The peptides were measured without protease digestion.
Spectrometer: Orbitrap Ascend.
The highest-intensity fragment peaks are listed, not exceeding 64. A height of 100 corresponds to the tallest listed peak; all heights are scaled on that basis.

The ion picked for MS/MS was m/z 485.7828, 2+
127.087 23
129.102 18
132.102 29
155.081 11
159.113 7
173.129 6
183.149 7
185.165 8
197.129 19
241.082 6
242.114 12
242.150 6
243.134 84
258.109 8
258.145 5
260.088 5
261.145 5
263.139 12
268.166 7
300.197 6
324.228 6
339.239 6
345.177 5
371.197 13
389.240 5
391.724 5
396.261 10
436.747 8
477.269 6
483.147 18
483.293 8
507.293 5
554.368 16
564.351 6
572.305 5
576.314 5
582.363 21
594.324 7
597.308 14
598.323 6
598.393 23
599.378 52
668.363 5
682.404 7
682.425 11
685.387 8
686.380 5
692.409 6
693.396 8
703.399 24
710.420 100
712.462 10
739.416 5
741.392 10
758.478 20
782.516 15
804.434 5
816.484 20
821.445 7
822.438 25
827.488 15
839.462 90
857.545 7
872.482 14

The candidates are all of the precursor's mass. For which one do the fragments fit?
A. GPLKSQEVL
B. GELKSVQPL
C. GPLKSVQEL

C fits best. The number of matched b and y ions is 9 for A, 3 for B and 12 for C.

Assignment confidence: 0.99
Ion assignments: 127.087 a(2)+, 132.102 y(1)+, 155.081 b(2)+, 242.150 b(5)++, 243.134 y(2)-H2O+, 258.109 internal QE, 261.145 y(2)+, 268.166 b(3)+, 339.239 internal PLK, 371.197 y(3)-H2O+, 396.261 b(4)+, 477.269 p-NH3++, 483.293 b(5)+, 554.368 a(6)+, 564.351 b(6)-H2O+, 582.363 b(6)+, 682.425 a(7)+, 685.387 y(6)-H2O+, 692.409 b(7)-H2O+, 693.396 b(7)-NH3+, 703.399 y(6)+, 710.420 b(7)+, 816.484 y(7)+, 821.445 b(8)-H2O+, 822.438 b(8)-NH3+, 839.462 b(8)+